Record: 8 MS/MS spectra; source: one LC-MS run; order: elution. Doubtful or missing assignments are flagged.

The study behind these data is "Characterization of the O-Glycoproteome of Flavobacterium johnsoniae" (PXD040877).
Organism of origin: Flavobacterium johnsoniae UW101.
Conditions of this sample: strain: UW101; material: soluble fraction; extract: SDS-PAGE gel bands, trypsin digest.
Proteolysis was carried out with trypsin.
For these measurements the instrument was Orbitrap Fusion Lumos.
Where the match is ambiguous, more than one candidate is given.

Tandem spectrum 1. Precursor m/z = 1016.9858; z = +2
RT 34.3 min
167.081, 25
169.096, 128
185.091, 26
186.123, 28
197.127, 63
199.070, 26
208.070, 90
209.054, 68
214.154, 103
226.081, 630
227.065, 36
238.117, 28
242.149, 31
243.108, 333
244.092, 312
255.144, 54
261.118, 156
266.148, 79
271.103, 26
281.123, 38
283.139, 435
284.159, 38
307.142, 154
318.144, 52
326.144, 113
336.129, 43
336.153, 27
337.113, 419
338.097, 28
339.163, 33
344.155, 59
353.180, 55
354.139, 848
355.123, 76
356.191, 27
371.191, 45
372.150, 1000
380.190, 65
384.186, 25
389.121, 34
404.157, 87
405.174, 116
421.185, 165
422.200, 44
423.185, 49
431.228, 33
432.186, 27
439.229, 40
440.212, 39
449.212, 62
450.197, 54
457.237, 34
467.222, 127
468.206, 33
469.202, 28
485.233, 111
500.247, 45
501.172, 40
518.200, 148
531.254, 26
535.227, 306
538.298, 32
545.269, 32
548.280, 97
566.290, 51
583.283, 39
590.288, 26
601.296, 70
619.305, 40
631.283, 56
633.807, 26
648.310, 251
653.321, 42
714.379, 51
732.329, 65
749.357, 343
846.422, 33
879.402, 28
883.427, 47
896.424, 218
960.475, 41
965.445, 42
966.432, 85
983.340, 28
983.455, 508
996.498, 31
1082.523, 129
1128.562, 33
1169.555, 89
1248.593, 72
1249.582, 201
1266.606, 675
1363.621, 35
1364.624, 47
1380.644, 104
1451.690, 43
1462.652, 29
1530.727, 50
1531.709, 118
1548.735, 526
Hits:
#1 ENQIPANPSVSFTLNNC[+57.0215]K	very strong
Ions assigned:
mz,ion
372.150,b3
354.139,b3-H2O
1266.606,y11
226.081,b2-H2O
1548.735,y14
983.455,y8
283.139,internal-PAN
749.357,y6
243.108,internal-NQ
244.092,b2
535.227,y4
648.310,y5
896.424,y7
1249.582,y11-NH3
421.185,y3
307.142,y2
518.200,y4-NH3
1082.523,y9
169.096,internal-PA
467.222,b4-H2O
1531.709,y14-NH3
485.233,b4
1380.644,y12
214.154,internal-QI-CO
1169.555,y10
404.157,y3-NH3
966.432,y8-NH3
266.148,internal-PSV-H2O
355.123,b3-NH3
1248.593,y11-H2O
732.329,y6-NH3
380.190,internal-PANP
344.155,a3
631.283,y5-NH3
318.144,internal-SFT-H2O
566.290,internal-PANPSV
1530.727,y14-H2O
1364.624,y12-NH3 M+1
371.191,internal-PSVS
1451.690,y13
965.445,y8-H2O
653.321,b6
619.305,internal-PSVSFT
284.159,internal-PSV
227.065,b2-NH3
1363.621,y12-NH3
457.237,a4
389.121,internal-NNC[+57.0215]
468.206,b4-NH3
242.149,internal-QI
879.402,y7-NH3
356.191,internal-NQI
336.153,internal-SFT
185.091,internal-PS
633.807,y11 2+
167.081,internal-PS-H2O

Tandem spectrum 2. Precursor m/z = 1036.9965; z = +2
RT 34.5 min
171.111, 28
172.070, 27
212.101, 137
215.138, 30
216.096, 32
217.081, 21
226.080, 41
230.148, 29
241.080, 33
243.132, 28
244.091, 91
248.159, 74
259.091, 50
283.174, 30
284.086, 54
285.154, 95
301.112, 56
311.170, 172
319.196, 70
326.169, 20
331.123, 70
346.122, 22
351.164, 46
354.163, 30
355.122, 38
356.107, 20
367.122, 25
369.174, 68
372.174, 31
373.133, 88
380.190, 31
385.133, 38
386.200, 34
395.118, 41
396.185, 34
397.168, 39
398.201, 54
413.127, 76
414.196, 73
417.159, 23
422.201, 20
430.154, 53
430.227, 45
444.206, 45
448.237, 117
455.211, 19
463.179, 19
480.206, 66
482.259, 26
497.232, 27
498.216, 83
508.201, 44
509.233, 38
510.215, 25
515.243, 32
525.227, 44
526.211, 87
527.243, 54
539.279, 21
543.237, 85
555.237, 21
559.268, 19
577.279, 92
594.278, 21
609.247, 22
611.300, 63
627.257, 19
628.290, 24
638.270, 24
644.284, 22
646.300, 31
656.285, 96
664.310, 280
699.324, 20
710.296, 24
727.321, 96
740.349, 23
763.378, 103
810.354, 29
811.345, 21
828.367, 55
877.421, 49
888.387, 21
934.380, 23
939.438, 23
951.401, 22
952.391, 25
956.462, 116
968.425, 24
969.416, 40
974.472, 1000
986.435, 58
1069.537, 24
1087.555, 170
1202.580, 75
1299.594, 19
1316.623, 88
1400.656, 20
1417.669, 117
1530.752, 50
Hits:
#1 LGNEELTNDIPNVSEEATK	very strong
Ions assigned:
mz,ion
974.472,y9
664.310,y6
311.170,internal-PNV
1087.555,y10
212.101,internal-PN
1417.669,y13
448.237,y4
956.462,y9-H2O
763.378,y7
656.285,internal-PNVSEE
285.154,b3
577.279,y5
244.091,internal-NE
373.133,internal-NEE
1316.623,y12
526.211,b5-NH3
543.237,b5
1202.580,y11
248.159,y2
414.196,b4
331.123,internal-TND
319.196,y3
986.435,b9
301.112,internal-GNE
398.201,internal-PNVS
527.243,internal-PNVSE
430.154,internal-GNEE
1530.752,y14
259.091,internal-EE
877.421,y8
430.227,y4-H2O
444.206,internal-LTND
525.227,b5-H2O
226.080,internal-NE-H2O
969.416,b9-NH3
397.168,b4-NH3
355.122,internal-NEE-H2O
396.185,b4-H2O
386.200,a4
241.080,internal-EE-H2O
515.243,a5
216.096,internal-TN
372.174,internal-EEL
646.300,y6-H2O
354.163,internal-EEL-H2O
215.138,internal-LT
230.148,y2-H2O
243.132,internal-EL
171.111,b2
172.070,internal-GN
1069.537,y10-H2O
968.425,b9-H2O
417.159,internal-SEEA
346.122,internal-SEE
217.081,internal-SE
326.169,internal-DIP
1400.656,y13-NH3
1299.594,y12-NH3
559.268,y5-H2O

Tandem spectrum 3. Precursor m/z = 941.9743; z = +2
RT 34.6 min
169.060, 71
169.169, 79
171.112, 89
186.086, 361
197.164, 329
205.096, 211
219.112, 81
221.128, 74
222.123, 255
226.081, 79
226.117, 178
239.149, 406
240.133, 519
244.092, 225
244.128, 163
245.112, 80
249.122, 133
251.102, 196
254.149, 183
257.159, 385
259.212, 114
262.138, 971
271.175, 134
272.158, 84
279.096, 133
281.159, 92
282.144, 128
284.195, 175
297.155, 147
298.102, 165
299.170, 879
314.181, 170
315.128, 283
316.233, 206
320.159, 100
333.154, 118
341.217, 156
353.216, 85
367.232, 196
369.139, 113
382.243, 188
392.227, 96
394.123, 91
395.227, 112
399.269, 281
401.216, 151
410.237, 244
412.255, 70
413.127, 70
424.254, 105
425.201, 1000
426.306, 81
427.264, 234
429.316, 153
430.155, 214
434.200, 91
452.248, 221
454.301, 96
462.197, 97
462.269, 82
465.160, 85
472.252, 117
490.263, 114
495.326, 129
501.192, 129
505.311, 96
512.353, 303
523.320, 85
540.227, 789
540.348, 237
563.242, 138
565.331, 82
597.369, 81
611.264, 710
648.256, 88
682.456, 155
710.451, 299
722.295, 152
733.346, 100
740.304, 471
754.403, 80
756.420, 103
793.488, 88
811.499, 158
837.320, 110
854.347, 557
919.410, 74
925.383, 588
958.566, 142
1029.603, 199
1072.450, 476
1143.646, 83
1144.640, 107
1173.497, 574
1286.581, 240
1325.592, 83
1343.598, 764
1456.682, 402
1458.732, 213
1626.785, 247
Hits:
#1 KQGLLGLTFANEADYDK	very strong
Ions assigned:
mz,ion
425.201,y3
262.138,y2
299.170,internal-QGL
540.227,y4
1343.598,y12
611.264,y5
925.383,y8
1173.497,y10
854.347,y7
240.133,b2-NH3
1072.450,y9
740.304,y6
239.149,b2-H2O
1456.682,y13
257.159,b2
186.086,internal-QG
512.353,a5
710.451,b7
315.128,internal-ANE
399.269,a4
1626.785,y15
410.237,b4-NH3
1286.581,y11
540.348,b5
427.264,b4
244.092,internal-NE
430.155,internal-NEAD
1029.603,b10
251.102,internal-DY-CO
254.149,internal-GLT-H2O
284.195,internal-GLL
314.181,b3
244.128,y2-H2O
811.499,b8
341.217,internal-GLLG
682.456,a7
722.295,y6-H2O
297.155,b3-NH3
958.566,b9
279.096,internal-DY
249.122,internal-TF
333.154,internal-FAN
837.320,y7-NH3
1144.640,b11 M+1
320.159,internal-TFA
462.197,internal-FANE
434.200,internal-TFAN
394.123,internal-DYD
171.112,internal-GL
793.488,b8-H2O
465.160,internal-ADYD
523.320,b5-NH3
272.158,internal-GLT
1143.646,b11
1325.592,y12-H2O
219.112,internal-FA
597.369,b6
245.112,y2-NH3
226.081,internal-NE-H2O
221.128,internal-TF-CO
412.255,internal-QGLL

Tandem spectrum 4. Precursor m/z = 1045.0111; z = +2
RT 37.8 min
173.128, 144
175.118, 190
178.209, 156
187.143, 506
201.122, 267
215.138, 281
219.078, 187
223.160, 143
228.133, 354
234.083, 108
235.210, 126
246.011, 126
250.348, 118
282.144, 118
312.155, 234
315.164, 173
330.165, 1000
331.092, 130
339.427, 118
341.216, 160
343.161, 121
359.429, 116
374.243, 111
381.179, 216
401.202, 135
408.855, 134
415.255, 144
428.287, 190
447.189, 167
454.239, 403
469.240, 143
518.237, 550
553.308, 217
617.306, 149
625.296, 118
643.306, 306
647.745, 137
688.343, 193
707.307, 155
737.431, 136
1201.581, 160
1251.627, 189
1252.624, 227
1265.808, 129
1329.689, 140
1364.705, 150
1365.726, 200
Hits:
#1 TLDIAM[+15.9949]INGDIDIAVHSM[+15.9949]K	strong
Ions assigned:
mz,ion
330.165,b3
518.237,y4
187.143,a2
454.239,y4-CH4SO
643.306,b6-H2O
215.138,b2
312.155,b3-H2O
1252.624,y12-CH4SO M+1
553.308,y5-CH4SO
381.179,y3
688.343,y6
1251.627,y12-CH4SO
447.189,internal-DIAM[+15.9949]
1201.581,y11
1364.705,y13-CH4SO
617.306,y5
737.431,y7-CH4SO

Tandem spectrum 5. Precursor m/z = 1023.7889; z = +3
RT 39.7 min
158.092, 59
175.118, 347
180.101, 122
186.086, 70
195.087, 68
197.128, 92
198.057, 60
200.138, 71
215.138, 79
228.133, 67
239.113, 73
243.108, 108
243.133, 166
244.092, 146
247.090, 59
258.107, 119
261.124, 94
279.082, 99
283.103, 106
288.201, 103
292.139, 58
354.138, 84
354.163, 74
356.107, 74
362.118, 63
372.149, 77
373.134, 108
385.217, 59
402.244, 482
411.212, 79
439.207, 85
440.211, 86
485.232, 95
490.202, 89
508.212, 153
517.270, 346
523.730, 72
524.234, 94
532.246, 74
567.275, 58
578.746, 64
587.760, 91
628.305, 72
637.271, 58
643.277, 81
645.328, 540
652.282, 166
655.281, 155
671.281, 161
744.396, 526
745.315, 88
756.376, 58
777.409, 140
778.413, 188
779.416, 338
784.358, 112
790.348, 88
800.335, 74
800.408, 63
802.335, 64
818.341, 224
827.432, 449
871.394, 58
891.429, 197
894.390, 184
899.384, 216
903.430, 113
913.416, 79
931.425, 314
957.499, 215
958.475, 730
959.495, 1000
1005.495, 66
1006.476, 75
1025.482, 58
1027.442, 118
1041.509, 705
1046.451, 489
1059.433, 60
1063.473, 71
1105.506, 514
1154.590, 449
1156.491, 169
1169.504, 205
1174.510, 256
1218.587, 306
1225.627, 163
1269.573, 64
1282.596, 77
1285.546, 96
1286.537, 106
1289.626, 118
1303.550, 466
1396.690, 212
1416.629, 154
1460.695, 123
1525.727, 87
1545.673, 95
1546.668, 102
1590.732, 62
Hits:
#1 FPGHTDYLDQELEGNALM[+15.9949]MM[+15.9949]VQDNLR	weak
#2 FPGHTDYLDQELEGNALMM[+15.9949]M[+15.9949]VQDNLR	weak
The site of the modification is ambiguous.
Ions assigned (top candidate):
mz,ion
958.475,y8-CH4SO
645.328,y5
744.396,y6
1105.506,y9-CH4SO
1046.451,b9
402.244,y3
1303.550,b11
827.432,y7-CH4SO
175.118,y1
517.270,y4
931.425,b8
1218.587,y10-CH4SO
1174.510,b10
818.341,b7
1169.504,y9
891.429,y7
894.390,b16 2+
1156.491,b10-H2O
652.282,b11 2+
655.281,b6
1416.629,b12
508.212,internal-PGHTD
1460.695,y13-CH4SO
1289.626,y11-CH4SO
903.430,a8
373.134,internal-DQE
243.108,internal-GNA
1286.537,b11-NH3
288.201,y2
1546.668,b13 M+1
1285.546,b11-H2O
1545.673,b13
524.234,b9 2+ M+1
587.760,b10 2+
790.348,a7
439.207,b4
354.138,internal-HTD
643.277,b11-H2O 2+
913.416,b8-H2O
411.212,a4
372.149,internal-EGNA
1282.596,y10
800.335,b7-H2O
628.305,y5-NH3
523.730,b9 2+
158.092,y1-NH3
385.217,y3-NH3
292.139,internal-PGH
637.271,b6-H2O

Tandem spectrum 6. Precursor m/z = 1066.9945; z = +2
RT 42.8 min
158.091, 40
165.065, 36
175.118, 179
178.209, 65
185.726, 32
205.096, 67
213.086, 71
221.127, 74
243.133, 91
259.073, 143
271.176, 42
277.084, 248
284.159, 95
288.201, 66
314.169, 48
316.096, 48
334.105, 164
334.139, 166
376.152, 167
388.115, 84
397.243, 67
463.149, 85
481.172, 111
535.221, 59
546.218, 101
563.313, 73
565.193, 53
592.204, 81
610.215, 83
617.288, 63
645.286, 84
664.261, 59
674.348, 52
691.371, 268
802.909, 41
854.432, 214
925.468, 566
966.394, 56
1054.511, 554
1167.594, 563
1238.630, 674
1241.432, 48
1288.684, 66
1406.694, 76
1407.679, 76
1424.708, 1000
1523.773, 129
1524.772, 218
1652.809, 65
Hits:
#1 FGEM[+15.9949]EVWALEAYGASSTLR	very strong
Ions assigned:
mz,ion
1424.708,y13
1238.630,y12
925.468,y9
1167.594,y11
1054.511,y10
691.371,y7
277.084,internal-EM[+15.9949]
1524.772,y14 M+1
854.432,y8
175.118,y1
376.152,internal-M[+15.9949]EV
334.139,b3
334.105,internal-GEM[+15.9949]
259.073,internal-EM[+15.9949]-H2O
1523.773,y14
481.172,b4
546.218,b5-CH4SO
243.133,internal-LE
463.149,internal-GEM[+15.9949]E
645.286,b6-CH4SO
610.215,b5
592.204,b5-H2O
1406.694,y13-H2O
1407.679,y13-NH3
563.313,y5
205.096,b2
288.201,y2
1652.809,y15
966.394,b8
674.348,y7-NH3
314.169,internal-ALE
316.096,internal-GEM[+15.9949]-H2O
271.176,y2-NH3
158.091,y1-NH3

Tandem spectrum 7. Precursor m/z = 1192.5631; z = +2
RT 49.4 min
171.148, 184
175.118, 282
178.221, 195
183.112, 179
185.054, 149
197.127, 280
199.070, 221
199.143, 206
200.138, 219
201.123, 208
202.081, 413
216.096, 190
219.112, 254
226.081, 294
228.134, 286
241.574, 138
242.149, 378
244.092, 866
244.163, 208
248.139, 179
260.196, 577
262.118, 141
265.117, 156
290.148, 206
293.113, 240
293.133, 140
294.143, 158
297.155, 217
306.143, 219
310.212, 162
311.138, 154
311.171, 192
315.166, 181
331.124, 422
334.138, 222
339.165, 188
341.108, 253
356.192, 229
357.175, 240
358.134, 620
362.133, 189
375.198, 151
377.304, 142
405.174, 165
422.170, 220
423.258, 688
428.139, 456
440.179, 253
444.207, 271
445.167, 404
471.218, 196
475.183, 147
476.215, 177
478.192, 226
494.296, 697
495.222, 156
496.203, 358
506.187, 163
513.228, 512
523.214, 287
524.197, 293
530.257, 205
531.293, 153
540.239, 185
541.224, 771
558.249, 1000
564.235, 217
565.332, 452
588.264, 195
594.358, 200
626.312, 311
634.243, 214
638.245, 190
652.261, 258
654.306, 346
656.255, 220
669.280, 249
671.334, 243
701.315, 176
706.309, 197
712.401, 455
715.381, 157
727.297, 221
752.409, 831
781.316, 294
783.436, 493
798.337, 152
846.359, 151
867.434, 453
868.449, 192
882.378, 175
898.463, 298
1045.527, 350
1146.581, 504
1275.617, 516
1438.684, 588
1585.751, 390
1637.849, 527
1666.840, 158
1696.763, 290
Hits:
#1 ISNENIQFYETFDAFAAYLK	very strong
Ions assigned:
mz,ion
558.249,b5
541.224,b5-NH3
494.296,y4
423.258,y3
358.134,internal-NEN
1438.684,y12
260.196,y2
1275.617,y11
1146.581,y10
783.436,y7
712.401,y6
565.332,y5
331.124,internal-SNE
445.167,internal-SNEN
1585.751,y13
1045.527,y9
654.306,b6-NH3
898.463,y8
444.207,b4
440.179,internal-FYE
671.334,b6
357.175,internal-ENI
356.192,internal-NIQ
334.138,internal-FDA
422.170,internal-FYE-H2O
306.143,internal-AAY
297.155,b3-H2O
201.123,b2
290.148,internal-AFA
530.257,a5
471.218,internal-NENI
339.165,internal-ENI-H2O
540.239,b5-H2O
315.166,b3
183.112,b2-H2O
405.174,internal-DAFA

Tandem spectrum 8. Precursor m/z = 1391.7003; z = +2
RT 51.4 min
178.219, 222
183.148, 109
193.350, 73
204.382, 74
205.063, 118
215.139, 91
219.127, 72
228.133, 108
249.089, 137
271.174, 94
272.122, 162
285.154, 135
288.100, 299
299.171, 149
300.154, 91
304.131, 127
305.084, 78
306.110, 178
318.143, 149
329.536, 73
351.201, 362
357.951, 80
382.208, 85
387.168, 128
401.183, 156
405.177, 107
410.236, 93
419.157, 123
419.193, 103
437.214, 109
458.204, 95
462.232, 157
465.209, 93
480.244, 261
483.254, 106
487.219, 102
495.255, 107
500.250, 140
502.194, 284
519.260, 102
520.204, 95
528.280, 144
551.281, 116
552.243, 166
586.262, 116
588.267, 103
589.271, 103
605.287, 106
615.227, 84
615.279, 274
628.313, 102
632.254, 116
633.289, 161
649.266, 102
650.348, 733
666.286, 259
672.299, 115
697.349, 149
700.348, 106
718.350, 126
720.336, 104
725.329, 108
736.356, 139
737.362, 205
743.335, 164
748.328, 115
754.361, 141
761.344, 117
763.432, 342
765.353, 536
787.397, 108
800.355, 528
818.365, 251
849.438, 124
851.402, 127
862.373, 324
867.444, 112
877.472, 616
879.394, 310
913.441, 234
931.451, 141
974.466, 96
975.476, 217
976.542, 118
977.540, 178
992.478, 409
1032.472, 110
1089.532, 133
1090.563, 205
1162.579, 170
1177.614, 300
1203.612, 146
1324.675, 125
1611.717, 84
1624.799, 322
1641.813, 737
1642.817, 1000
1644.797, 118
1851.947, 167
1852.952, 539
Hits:
#1 DVGM[+15.9949]TLGAGIPIPGYFSNVNIGIEFGK	very strong
Ions assigned:
mz,ion
1642.817,y15 M+1
1641.813,y15
650.348,y6
877.472,y8
800.355,b9-H2O
351.201,y3
763.432,y7
1624.799,y15-NH3
1177.614,y11
288.100,internal-GM[+15.9949]T-H2O
502.194,b5-H2O
615.279,b6-H2O
480.244,y4
666.286,internal-PGYFSN
818.365,b9
913.441,b10-H2O
306.110,internal-GM[+15.9949]T
1851.947,y17
552.243,internal-PGYFS
743.335,b8-H2O
272.122,b3
633.289,b6
462.232,y4-H2O
318.143,internal-PGY
697.349,b8-CH4SO
299.171,internal-LGAG
528.280,internal-PIPGY
931.451,b10
285.154,internal-NIG
304.131,internal-VGM[+15.9949]
1324.675,y12
419.157,b4
976.542,y9
761.344,b8
672.299,b7-H2O
405.177,internal-VGM[+15.9949]T
419.193,internal-GM[+15.9949]TL
520.204,b5
465.209,internal-PGYF
300.154,internal-GIE